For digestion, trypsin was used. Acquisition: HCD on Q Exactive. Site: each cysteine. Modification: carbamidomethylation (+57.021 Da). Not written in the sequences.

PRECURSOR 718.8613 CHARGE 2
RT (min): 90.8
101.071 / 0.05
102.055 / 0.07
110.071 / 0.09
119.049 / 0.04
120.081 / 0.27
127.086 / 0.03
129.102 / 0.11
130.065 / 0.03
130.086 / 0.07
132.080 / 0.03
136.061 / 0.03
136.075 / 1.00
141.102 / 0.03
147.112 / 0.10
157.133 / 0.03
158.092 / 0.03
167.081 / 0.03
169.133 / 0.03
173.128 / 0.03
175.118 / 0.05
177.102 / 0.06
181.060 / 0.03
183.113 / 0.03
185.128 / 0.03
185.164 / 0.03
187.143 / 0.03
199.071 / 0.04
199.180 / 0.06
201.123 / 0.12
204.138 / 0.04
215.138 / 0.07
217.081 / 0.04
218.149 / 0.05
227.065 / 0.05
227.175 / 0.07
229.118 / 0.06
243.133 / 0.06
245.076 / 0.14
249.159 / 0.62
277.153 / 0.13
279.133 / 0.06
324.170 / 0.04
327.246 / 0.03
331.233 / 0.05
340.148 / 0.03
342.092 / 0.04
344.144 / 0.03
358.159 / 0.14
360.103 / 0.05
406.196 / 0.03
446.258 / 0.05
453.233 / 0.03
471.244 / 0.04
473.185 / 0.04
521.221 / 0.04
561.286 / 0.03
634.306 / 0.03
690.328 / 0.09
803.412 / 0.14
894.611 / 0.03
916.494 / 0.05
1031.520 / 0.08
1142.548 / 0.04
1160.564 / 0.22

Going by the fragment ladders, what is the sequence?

Precursor record: m/z 718.8613 | charge 2+ | neutral mass 1435.708 Da.

Series: y; read from: C-terminus; start: water plus a proton (19.018):
y1 147.112: +128.094 = K
y2 218.149: +71.037 = A
y3 331.233: +113.084 = L/I
y4 446.258: +115.025 = D
y5 561.286: +115.028 = D
y6 690.328: +129.042 = E
y7 803.412: +113.084 = L/I
y8 916.494: +113.082 = L/I
y9 1031.520: +115.026 = D
y10 1160.564: +129.044 = E
Final y -> MH+: 276.15 = a mass that would fit L/I + Y

b ladder (N-terminus first), start = proton (1.007):
b2 277.153: +276.146 = a mass that would fit L/I + Y
b3 406.196: +129.043 = E
b4 521.221: +115.025 = D
b5 634.306: +113.085 = L/I

Together the steps give {276.146}EDLLEDDLAK, with each open stretch written as its mass. Mass does not tell L from I, so L stands for either.

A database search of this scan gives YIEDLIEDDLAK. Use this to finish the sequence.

276.146 = YI (calculated 276.147)
The peptide's calculated mass is 1435.708 Da.

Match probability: 99%
Interpreted peaks:
immonium E	102.055
y(1)-H2O	129.102
y(1)-NH3	130.086
immonium Y	136.075
y(1)	147.112
int(LA-CO)	157.133
int(LA)	185.128
int(LI-CO)	199.180
y(2)-NH3	201.123
int(IE-CO)	215.138
int(ED-CO)	217.081
y(2)	218.149
int(ED-H2O)	227.065
int(LI)	227.175
int(DL)	229.118
int(IE)	243.133
int(ED)	245.076
a(2)	249.159
b(2)	277.153
y(3)	331.233
int(IED-H2O)	340.148
int(EDD-H2O)	342.092
int(DDL)	344.144
int(IED)	358.159
int(EDD)	360.103
b(3)	406.196
y(4)	446.258
int(IEDL)	471.244
int(IEDD)	473.185
b(4)	521.221
y(5)	561.286
b(5)	634.306
y(6)	690.328
y(7)	803.412
y(8)	916.494
y(9)	1031.520
y(10)-H2O	1142.548
y(10)	1160.564